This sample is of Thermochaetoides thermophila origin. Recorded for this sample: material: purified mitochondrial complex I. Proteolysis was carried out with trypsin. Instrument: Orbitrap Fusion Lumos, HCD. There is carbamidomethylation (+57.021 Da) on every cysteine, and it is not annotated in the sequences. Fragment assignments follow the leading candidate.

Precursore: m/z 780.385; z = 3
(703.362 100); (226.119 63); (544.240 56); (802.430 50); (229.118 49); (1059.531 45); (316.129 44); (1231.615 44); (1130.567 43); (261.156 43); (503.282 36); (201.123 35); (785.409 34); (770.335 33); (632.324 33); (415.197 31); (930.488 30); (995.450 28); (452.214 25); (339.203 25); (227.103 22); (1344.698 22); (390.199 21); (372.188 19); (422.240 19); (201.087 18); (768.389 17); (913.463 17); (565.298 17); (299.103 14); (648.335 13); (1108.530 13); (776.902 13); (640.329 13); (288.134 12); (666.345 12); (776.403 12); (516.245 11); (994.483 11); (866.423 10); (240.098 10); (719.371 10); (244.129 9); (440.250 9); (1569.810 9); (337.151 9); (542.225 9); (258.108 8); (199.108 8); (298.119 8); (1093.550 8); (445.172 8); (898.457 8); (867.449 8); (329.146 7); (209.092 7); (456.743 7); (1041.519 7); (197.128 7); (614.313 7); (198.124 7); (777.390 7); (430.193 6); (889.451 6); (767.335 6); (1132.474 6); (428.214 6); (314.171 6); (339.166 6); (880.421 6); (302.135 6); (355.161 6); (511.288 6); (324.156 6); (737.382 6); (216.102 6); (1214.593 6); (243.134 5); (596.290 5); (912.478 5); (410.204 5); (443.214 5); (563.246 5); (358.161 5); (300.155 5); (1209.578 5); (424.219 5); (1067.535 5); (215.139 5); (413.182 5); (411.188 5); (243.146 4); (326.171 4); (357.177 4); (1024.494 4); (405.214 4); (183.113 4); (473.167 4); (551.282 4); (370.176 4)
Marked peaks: 261.156 [y2 +NK], 390.199 [y3 +E], 503.282 [y4 +L], 632.324 [y5 +E], 703.362 [y6 +A], 802.430 [y7 +V], 930.488 [y8 +Q], 1059.531 [y9 +E], 1130.567 [y10 +A], 1231.615 [y11 +T], 1344.698 [y12 +L], 1569.810 [y14 +PQ], 785.409 [y14(2+)], 898.457 [y16(2+) +PE], 229.118 [b2 +VE], 415.197 [b3 +W], 544.240 [b4 +E], 770.335 [b6 +PE], 995.450 [b8 +PQ], 1108.530 [b9 +L], 1209.578 [b10 +T], 243.146 [y2-H2O], 244.129 [y2-NH3], 372.188 [y3-H2O], 614.313 [y5-H2O], 912.478 [y8-H2O], 913.463 [y8-NH3], 456.743 [y8-H2O(2+)], 1041.519 [y9-H2O], 1214.593 [y11-NH3], 776.403 [y14-H2O(2+)], 776.902 [y14-NH3(2+)], 889.451 [y16-H2O(2+)], 201.123 [a2], 516.245 [a4], 197.128 [int LT-H2O], 198.124 [int PQ-CO], 199.108 [int EP-CO], 201.087 [int AE], 209.092 [int EP-H2O], 215.139 [int LT], 226.119 [int PQ], 227.103 [int EP], 240.098 [int EQ-H2O], 243.134 [int EL], 258.108 [int EQ], 288.134 [int EW-CO], 298.119 [int EW-H2O], 300.155 [int VAE], 302.135 [int TAE], 314.171 [int AEL], 316.129 [int EW], 324.156 [int PEP], 329.146 [int AEQ], 337.151 [int EPQ-H2O], 339.166 [int EQV-H2O], 339.203 [int PQL], 355.161 [int EPQ], 357.177 [int EQV], 413.182 [int WEP], 428.214 [int AEQV], 430.193 [int TAEQ], 440.250 [int PQLT], 443.214 [int AELE], 445.172 [int EWE], 452.214 [int PEPQ], 511.288 [int PQLTA], 542.225 [int EWEP], 565.298 [int PEPQL], 640.329 [int PQLTAE], 666.345 [int PEPQLT]
Top candidate: VEWEPEPQLTAEQVAELENK (0.99)
Monoisotopic mass: 2338.1329 Da; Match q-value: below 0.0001; Source protein: NADH-ubiquinone oxidoreductase-like protein (CTHT_0029890, G0S8H4); Neutral mass: 2338.133 Da